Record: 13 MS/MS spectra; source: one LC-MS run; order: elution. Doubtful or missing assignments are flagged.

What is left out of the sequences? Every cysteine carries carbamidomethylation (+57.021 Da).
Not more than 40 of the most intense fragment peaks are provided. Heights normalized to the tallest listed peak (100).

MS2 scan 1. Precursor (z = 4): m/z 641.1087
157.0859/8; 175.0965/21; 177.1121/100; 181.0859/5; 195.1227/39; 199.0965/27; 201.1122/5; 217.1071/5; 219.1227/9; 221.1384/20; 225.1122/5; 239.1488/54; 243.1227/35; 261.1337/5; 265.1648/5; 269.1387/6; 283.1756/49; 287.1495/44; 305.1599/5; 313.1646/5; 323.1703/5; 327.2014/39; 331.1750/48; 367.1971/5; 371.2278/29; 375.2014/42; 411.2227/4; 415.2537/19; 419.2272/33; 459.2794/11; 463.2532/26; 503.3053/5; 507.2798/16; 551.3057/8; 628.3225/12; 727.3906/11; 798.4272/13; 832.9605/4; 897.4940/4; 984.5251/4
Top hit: STIKFQMKKVLCLSVAVGHVGMK
Probability correct: 60%
Matched peaks:
628.32: y6
727.39: y7
798.43: y8
897.49: y9
984.53: y10
832.96: b14^2

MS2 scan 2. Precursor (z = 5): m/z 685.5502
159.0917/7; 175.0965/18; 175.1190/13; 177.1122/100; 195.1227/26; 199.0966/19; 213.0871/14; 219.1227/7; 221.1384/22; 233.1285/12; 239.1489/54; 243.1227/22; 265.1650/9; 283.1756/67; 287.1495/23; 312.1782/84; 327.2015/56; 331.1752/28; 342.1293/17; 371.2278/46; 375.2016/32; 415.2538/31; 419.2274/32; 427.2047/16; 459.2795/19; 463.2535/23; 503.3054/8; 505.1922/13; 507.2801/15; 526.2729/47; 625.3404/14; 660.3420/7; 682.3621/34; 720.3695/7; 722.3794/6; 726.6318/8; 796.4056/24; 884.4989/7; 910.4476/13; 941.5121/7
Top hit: YPDEPPTLRFITKVNINCINQNNGVVDHR
Probability correct: 90%
Matched peaks:
175.12: y1
312.18: y2
427.20: y3
526.27: y4
625.34: y5
682.36: y6
796.41: y7
910.45: y8
505.19: b4
720.37: b18^3
233.13: a2
327.20: int VNI
342.13: int PDE

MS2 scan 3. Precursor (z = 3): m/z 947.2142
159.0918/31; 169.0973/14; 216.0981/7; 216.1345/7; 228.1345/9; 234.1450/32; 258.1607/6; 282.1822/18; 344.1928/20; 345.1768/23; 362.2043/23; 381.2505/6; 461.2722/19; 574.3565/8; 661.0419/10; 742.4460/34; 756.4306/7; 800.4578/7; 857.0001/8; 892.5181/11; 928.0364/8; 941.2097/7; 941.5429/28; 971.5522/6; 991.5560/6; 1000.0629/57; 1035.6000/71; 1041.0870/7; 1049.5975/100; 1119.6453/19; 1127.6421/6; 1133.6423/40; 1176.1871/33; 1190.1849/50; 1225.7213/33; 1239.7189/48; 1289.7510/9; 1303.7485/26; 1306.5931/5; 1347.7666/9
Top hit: KVNVNQRRYALVSAIAASGVPALVQSK
Probability correct: 90%
Matched peaks:
234.15: y2
362.20: y3
461.27: y4
574.36: y5
742.45: y7
1127.64: y12
800.46: b14^2
857.00: b15^2
892.52: b16^2
928.04: b17^2
971.55: b18^2
1000.06: b19^2
1049.60: b20^2
1133.64: b22^2
1190.18: b23^2
1239.72: b24^2
1303.75: b25^2
216.13: y2-H2O
344.19: y3-H2O
345.18: y3-NH3
1347.77: y26-NH3^2
756.43: b13-NH3^2
991.56: b19-NH3^2
1041.09: b20-NH3^2
941.21: p-H2O^3
941.54: p-NH3^3
169.10: int PA
216.10: int QS
228.13: int VQ
282.18: int PAL
381.25: int VPAL

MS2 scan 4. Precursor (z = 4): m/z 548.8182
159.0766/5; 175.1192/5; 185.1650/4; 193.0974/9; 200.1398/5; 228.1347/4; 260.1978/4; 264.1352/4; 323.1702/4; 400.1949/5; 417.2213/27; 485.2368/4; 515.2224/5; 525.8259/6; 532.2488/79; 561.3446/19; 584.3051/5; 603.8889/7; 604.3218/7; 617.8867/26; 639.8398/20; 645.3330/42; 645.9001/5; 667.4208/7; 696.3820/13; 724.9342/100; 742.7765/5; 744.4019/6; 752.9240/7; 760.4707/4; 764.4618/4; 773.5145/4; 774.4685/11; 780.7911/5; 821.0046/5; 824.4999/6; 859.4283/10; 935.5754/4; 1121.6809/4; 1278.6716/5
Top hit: ASAGPLKGRLVAIVDVIDQNR
Probability correct: 99%
Matched peaks:
175.12: y1
417.22: y3
532.25: y4
645.33: y5
323.17: y5^2
744.40: y6
859.43: y7
159.08: b2
525.83: b11^2
1121.68: b12
561.34: b12^2
617.89: b13^2
667.42: b14^2
724.93: b15^2
774.47: b16^2
400.19: y3-NH3
515.22: y4-NH3

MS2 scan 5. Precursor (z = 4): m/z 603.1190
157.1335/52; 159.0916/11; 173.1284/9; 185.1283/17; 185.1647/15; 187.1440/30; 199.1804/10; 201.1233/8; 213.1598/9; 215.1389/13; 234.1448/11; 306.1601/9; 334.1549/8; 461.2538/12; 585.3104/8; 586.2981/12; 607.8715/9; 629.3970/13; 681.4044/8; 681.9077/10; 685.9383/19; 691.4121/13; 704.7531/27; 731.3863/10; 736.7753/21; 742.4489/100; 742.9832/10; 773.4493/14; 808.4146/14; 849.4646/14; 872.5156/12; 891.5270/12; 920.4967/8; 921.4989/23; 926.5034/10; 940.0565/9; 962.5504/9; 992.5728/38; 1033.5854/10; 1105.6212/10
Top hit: AILGRADTQLLLLRLTKGEISK
Probability correct: 90%
Matched peaks:
234.14: y2
629.40: y11^2
685.94: y12^2
704.75: y19^3
742.45: y20^3
185.13: b2
926.50: b9
681.40: b13-NH3^2
157.13: a2
681.91: b13-NH3^2 13C

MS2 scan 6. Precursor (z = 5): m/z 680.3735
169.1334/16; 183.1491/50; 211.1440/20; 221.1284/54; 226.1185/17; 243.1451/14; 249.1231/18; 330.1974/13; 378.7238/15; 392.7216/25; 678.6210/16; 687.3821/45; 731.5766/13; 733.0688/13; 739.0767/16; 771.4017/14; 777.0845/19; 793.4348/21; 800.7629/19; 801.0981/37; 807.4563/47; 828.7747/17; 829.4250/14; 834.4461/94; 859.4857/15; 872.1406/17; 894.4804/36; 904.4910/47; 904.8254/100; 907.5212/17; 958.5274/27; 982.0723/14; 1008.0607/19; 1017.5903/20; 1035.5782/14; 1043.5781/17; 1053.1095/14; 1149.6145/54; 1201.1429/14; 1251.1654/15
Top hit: TFNKPVPITADQAVKFANYFLSRRSVQTAK
Probability correct: 90%
Matched peaks:
894.48: y15^2
958.53: y16^2
1008.06: y17^2
1043.58: y18^2
777.08: y20^3
800.76: y21^3
1251.17: y22^2
834.45: y22^3
872.14: y23^3
904.49: y24^3
249.12: b2
687.38: b6
392.72: b7^2
221.13: a2
183.15: int PI-CO
211.14: int PI
243.15: int NK
801.10: y21^3 13C
904.83: y24^3 13C

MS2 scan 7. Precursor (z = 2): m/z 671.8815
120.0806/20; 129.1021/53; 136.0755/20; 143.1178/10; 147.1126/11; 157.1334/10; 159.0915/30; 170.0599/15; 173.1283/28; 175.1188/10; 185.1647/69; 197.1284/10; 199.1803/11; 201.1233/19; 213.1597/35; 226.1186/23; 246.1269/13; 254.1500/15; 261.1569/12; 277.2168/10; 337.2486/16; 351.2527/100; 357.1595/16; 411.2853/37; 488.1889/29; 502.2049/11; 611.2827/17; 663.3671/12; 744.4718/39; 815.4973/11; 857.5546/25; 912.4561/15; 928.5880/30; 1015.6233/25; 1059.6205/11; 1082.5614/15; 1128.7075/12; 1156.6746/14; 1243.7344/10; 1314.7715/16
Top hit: WPMLIQTLVNK
Probability correct: 90%
Matched peaks:
147.11: y1
261.16: y2
815.50: y7
928.59: y8
1059.62: y9
1156.67: y10
129.10: y1-H2O
663.37: p-NH3^2
159.09: Imm-W

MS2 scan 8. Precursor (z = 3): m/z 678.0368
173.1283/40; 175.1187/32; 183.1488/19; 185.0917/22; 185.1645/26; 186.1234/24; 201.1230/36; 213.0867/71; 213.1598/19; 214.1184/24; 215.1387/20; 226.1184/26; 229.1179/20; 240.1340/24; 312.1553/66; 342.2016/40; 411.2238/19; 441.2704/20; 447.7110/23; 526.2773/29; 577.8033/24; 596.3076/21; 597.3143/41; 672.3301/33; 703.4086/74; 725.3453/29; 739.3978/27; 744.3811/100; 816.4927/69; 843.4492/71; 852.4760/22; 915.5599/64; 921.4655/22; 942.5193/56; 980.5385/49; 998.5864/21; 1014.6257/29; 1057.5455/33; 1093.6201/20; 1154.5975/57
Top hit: PADQLAELTLGAIFTSEKK
Probability correct: 90%
Matched peaks:
739.40: y6
852.48: y7
980.54: y9
1093.62: y10
596.31: b6
725.35: b7
921.47: b9-H2O

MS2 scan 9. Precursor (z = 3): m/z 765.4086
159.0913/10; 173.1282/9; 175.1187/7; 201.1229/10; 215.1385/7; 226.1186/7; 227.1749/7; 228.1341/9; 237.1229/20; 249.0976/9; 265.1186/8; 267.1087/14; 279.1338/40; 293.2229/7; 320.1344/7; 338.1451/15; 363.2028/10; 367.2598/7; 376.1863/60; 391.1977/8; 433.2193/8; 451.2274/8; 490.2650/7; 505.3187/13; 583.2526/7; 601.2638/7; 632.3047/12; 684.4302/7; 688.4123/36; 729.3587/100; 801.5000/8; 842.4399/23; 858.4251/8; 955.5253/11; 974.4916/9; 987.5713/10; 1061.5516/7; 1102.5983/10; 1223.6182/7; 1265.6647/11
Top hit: VSGFVTAGSSVFTVILPPCLDK
Probability correct: 90%
Matched peaks:
632.30: y5
729.36: y6
842.44: y7
955.53: y8
391.20: b4
490.27: b5
226.12: b3-H2O
974.49: b11-H2O
363.20: a4
583.25: int PPCLD

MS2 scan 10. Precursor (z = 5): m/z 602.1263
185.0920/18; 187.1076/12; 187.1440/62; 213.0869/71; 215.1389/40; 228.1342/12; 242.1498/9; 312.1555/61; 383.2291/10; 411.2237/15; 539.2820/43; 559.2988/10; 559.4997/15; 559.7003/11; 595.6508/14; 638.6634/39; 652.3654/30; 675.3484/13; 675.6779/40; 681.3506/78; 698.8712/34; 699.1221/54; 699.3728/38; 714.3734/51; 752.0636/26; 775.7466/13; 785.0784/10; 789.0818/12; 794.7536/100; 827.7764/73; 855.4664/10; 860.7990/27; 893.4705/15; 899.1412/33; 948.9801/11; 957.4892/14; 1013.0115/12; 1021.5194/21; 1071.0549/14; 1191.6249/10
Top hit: ITPDVVGAIVQEATTYFRRDRGATLEK
Probability correct: 90%
Matched peaks:
595.65: y15^3
957.49: y16^2
638.66: y16^3
1021.52: y17^2
681.35: y17^3
1071.05: y18^2
714.37: y18^3
752.06: y19^3
775.75: y20^3
1191.62: y21^2
794.75: y21^3
827.78: y22^3
860.80: y23^3
899.14: y24^3
559.30: y25^5
215.14: b2
948.98: y16-NH3^2
1013.01: y17-NH3^2
187.14: a2
185.09: int PD-CO
213.09: int PD
228.13: int VQ
242.15: int GAI
312.16: int PDV
411.22: int PDVV
539.28: int PDVVGA
559.50: y25^5 13C
559.70: y25^5 13C2

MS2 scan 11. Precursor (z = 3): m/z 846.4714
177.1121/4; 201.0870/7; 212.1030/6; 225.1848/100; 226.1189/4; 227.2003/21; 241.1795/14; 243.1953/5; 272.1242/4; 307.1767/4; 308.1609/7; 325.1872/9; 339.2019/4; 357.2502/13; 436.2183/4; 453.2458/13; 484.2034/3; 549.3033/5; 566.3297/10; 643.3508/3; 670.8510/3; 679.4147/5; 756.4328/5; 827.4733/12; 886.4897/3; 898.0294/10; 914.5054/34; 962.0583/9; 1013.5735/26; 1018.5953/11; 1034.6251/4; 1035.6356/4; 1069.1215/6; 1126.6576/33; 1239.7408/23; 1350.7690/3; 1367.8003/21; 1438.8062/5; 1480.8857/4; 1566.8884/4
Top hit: EAAETLQGEIGVVREMLQLLPLK
Probability correct: 90%
Matched peaks:
357.25: y3
898.03: y16^2
962.06: y17^2
1018.60: y18^2
1069.12: y19^2
201.09: b2
272.12: b3
484.20: b5-H2O

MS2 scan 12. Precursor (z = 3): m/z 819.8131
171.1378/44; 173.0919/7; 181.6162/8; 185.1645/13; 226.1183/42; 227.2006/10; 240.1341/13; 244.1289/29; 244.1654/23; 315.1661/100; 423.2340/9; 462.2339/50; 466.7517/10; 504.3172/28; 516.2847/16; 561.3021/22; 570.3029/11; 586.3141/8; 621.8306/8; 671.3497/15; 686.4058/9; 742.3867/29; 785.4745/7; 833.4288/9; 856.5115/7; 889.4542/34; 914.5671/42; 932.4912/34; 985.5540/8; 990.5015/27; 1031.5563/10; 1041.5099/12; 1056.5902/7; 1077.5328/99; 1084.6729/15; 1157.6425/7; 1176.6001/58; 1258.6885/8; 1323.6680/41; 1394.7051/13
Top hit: NTTARAFAVVASALGIPSLLPFLK
Probability correct: 90%
Matched peaks:
504.32: y4
914.57: y8
1084.67: y10
833.43: b8
932.49: b9
466.75: b9^2
1031.56: b10
516.28: b10^2
586.31: b12-H2O^2
621.83: b13-H2O^2
Apparently also in the isolation window: TAITDASGVASLLTTAEAVVTEIPK/3 at m/z 820.11, with b2 173.09, y2 244.17, y6 686.41, y7 785.47, y8 856.51, y9 985.55, y10 1056.59, y11 1157.64, y12 1258.69

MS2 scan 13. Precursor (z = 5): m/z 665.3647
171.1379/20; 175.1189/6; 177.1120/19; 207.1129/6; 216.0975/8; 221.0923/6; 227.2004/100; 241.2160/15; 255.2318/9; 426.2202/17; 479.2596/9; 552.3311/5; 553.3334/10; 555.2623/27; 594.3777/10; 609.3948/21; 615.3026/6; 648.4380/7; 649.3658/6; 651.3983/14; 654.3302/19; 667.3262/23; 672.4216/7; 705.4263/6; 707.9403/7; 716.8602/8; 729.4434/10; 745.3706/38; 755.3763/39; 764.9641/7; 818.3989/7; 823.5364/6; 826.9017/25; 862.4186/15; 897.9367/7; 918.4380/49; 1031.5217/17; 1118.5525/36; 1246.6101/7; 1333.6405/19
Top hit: GGPPGLGIGLKVLAAVGAAAYGVSQSLYTVEGGHR
Probability correct: 99%
Matched peaks:
175.12: y1
426.22: y4
555.26: y5
654.33: y6
755.38: y7
918.44: y8
1031.52: y9
1118.55: y10
1246.61: y11
1333.64: y12
667.33: y12^2
716.86: y13^2
745.37: y14^2
826.90: y15^2
862.42: y16^2
897.94: y17^2
479.26: b6
649.37: b8
651.40: b15^2
729.44: b17^2
764.96: b18^2
615.30: y11-NH3^2
216.10: int SQ
221.09: int YG

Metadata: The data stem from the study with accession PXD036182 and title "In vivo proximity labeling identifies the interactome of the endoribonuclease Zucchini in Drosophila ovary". Origin (species): Drosophila melanogaster. Conditions of this sample: material: ovary; genotype: transgenic Zucchini-TurboID; treatment: bait: Zucchini-TurboID; extract: streptavidin-enriched biotinylated peptides. Proteolysis: trypsin. Instrument: Orbitrap Eclipse, HCD.